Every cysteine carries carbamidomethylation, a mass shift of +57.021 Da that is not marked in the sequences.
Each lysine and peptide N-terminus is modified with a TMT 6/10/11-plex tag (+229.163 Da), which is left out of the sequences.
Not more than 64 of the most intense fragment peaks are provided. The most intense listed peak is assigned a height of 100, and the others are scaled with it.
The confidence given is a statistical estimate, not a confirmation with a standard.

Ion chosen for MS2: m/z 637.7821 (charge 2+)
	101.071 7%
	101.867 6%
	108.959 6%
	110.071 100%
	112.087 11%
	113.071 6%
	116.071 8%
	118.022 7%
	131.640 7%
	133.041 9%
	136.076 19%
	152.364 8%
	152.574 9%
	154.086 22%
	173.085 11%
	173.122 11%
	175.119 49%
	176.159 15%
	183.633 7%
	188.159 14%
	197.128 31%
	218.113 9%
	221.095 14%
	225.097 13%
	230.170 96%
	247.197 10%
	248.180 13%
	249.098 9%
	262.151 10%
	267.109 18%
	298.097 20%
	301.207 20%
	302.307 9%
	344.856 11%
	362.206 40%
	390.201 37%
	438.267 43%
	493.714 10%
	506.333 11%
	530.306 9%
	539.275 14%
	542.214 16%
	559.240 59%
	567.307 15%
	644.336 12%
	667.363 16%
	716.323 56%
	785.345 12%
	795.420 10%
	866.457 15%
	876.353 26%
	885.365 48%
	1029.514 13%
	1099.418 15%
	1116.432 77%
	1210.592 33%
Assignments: 175.12 y1 +R, 262.15 y2 +S, 559.24 y4 +CH, 885.37 y7 +PND, 390.20 b1 +C, 716.32 b4 +PND, 876.35 b5 +C, 542.21 y4-17, 362.21 a1, 110.07 imm. H, 112.09 imm. R-17, 230.17 intact tag
Putative peptide: CPNDCHSR
ID confidence: very strong, 98%
PTMs: only the fixed ones
Mass error: +0.1 ppm
Explained intensity: 46%
Bonds covered: 5 of 7
From protein: Tenascin (TNC, P24821)
Species: Homo sapiens
Neutral mass: 1273.550 Da
Stretches of unproven order: P2-D4

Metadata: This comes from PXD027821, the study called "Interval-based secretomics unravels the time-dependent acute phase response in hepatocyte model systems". The sample was taken from Homo sapiens. The sample: material: secretome (cell culture supernatant). Enzyme: trypsin. Instrument: Q Exactive.